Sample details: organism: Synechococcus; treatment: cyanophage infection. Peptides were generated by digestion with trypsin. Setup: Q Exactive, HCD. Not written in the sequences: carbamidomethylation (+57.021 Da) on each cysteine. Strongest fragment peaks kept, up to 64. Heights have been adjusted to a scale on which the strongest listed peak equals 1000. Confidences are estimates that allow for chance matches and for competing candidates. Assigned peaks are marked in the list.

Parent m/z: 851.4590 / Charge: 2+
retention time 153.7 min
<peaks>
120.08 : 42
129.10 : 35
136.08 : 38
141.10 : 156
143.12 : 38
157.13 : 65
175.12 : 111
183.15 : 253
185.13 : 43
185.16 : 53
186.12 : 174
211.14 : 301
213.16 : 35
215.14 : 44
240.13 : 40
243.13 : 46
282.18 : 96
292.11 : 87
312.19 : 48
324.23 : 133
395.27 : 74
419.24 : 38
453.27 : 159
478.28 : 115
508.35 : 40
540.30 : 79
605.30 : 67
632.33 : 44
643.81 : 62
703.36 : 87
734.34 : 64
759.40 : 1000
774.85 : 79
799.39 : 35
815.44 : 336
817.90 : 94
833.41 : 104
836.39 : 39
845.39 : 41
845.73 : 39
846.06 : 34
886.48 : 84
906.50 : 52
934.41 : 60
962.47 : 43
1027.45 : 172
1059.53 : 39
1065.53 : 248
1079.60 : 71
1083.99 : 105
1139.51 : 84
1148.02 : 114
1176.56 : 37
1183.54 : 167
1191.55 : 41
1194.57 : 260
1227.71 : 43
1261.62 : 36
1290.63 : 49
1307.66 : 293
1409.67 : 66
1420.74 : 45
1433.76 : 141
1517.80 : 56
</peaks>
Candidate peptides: unknown
Measured neutral mass: 1700.903 Da